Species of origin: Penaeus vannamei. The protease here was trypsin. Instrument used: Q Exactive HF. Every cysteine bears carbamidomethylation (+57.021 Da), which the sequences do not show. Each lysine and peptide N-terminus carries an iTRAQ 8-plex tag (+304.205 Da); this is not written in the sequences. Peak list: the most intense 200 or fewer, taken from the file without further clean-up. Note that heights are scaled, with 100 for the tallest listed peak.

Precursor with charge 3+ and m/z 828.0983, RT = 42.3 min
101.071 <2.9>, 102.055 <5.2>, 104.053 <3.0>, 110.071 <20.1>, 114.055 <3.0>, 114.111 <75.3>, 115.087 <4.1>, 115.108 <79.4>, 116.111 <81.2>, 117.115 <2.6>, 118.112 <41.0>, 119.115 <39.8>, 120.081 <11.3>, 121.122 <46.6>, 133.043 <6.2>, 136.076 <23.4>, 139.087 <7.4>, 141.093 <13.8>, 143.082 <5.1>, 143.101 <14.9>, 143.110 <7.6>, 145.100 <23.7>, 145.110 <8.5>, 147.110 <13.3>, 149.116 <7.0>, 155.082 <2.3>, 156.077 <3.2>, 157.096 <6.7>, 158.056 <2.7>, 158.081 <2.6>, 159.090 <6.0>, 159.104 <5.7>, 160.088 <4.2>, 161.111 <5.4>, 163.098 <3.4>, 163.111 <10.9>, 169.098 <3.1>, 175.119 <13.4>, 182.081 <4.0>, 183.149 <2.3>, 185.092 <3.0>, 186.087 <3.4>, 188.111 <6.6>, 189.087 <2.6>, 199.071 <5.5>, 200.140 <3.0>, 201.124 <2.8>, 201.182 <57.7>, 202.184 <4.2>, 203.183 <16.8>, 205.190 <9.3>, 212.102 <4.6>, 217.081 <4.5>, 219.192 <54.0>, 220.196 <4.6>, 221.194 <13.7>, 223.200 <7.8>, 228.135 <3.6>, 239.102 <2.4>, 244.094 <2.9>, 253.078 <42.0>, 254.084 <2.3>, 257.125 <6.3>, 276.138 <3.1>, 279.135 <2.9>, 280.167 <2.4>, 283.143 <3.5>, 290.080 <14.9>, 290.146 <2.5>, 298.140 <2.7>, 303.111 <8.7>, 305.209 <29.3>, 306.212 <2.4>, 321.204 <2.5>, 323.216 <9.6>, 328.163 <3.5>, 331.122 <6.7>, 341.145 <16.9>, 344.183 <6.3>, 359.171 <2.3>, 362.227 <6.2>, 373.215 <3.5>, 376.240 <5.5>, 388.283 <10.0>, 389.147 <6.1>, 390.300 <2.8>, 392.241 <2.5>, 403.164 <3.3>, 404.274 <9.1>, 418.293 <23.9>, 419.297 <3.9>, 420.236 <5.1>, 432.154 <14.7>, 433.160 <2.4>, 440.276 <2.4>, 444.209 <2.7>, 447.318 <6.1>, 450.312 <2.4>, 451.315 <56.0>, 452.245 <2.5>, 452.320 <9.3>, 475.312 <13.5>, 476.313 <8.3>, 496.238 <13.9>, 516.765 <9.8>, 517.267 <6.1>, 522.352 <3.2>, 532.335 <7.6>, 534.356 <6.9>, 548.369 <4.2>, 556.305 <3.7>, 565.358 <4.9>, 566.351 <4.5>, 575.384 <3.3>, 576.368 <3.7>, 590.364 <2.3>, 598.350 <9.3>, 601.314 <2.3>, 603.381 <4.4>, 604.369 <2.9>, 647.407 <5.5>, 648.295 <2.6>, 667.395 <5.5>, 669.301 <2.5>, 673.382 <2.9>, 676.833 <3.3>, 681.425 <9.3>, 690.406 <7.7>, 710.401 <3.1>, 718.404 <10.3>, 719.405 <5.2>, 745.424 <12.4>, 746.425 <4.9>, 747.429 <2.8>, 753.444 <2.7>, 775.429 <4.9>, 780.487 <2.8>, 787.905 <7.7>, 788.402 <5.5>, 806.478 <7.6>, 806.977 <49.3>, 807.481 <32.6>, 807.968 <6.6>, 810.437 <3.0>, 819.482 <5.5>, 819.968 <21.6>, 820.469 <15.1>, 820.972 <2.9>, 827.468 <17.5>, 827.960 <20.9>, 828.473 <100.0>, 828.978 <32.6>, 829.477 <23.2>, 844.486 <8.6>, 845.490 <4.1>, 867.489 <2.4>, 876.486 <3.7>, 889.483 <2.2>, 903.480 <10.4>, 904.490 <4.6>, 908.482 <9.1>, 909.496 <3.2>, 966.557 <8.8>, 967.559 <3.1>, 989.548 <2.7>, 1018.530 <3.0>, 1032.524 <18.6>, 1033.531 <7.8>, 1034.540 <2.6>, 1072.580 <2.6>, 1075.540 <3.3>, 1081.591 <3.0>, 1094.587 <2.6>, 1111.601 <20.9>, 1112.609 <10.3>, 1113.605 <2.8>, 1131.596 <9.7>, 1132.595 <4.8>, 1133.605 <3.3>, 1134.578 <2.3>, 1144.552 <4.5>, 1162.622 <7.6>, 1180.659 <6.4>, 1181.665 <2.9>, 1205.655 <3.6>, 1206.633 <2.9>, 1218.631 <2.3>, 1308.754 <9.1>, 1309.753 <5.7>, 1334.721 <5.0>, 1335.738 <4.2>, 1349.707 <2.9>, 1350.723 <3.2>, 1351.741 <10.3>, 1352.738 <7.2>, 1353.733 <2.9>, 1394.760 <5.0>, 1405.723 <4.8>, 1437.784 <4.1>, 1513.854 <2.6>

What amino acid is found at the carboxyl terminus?
Residue: lysine (K).

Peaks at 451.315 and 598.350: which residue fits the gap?
The residue matching the gap of 147.035 is methionine (M) with oxidation, residue mass 147.035.

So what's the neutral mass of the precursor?
(m/z − 1.00728) × 3 = 2481.273 Da.

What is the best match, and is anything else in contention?
INADGQEVSENLYFM[Oxidation]K - 0.99

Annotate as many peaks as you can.
reporter (116.111) | reporter (115.108) | reporter (114.111) | y(1) (451.315) | reporter (121.122) | reporter (118.112) | reporter (119.115) | b(1) (418.293) | Imm-Y (136.076) | b(7) (1032.524) | y(3) (745.424) | b(6) (903.480) | b(4) (718.404) | b(8) (1131.596) | y(3)-CH4SO (681.425) | y(2) (598.350) | y(1) iso1 (452.320) | y(4) (908.482) | y(4)-CH4SO (844.486) | b(7) iso1 (1033.531) | a(4) (690.406) | b(2) (532.335) | y(2)-CH4SO (534.356) | Imm-E (102.055) | b(4) iso1 (719.405) | b(5) (775.429) | y(3) iso1 (746.425) | b(8) iso1 (1132.595) | b(6) iso1 (904.490) | b(3) (603.381) | y(4)-CH4SO iso1 (845.490) | b(1) iso1 (419.297) | y(3)++ (373.215) | a(3) (575.384) | b(8) iso2 (1133.605) | Imm-M (104.053) | Imm-Q (101.071) | a(5) (747.429) | a(1) (390.300) | reporter (117.115) | b(7) iso2 (1034.540) | b(9) (1218.631)

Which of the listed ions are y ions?
y1, y2, y3 and y4.